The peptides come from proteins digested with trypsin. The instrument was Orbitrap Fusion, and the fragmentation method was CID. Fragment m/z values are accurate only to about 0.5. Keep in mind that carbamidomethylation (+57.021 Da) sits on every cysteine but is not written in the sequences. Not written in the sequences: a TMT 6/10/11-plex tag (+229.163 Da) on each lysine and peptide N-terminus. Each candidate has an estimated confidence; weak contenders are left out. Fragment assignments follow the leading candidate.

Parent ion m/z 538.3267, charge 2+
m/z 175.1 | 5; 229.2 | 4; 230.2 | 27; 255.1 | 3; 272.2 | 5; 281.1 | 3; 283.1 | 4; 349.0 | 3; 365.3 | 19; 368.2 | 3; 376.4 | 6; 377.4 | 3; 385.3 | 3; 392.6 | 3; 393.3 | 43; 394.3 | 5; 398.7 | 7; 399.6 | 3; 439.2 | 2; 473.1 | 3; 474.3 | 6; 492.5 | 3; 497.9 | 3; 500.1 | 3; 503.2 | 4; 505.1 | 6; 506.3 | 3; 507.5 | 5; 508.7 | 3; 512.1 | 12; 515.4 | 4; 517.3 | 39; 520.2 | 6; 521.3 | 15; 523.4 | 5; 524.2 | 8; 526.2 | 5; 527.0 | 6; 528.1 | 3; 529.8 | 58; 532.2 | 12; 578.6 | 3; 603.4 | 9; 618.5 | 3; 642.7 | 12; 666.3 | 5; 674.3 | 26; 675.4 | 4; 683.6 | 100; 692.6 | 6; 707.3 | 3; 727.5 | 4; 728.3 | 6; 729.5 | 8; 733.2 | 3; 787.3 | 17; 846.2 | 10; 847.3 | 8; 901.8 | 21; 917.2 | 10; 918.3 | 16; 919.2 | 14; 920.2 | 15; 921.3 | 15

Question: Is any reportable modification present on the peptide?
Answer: No, nothing to report.

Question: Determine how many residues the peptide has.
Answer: A total of 7 residues.

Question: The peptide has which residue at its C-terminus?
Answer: Residue: arginine (R).

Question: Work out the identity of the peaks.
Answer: 683.6 (y6), 529.8 (parent-H2O^2), 393.3 (b1), 674.3 (b4), 901.8 (b6), 365.3 (a1), 787.3 (b5), 603.4 (b3), 272.2 (y2-NH3), 175.1 (y1), 394.3 (b1 iso1), 675.4 (b4 iso1), 385.3 (y3-NH3)

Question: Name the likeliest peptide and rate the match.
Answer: YPLALNR
Confidence in the match: 0.90

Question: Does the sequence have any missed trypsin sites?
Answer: The peptide contains none.

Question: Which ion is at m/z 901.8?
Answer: The peak at m/z 901.8 is b6: the first 6 residues (YPLALN), charge 1+.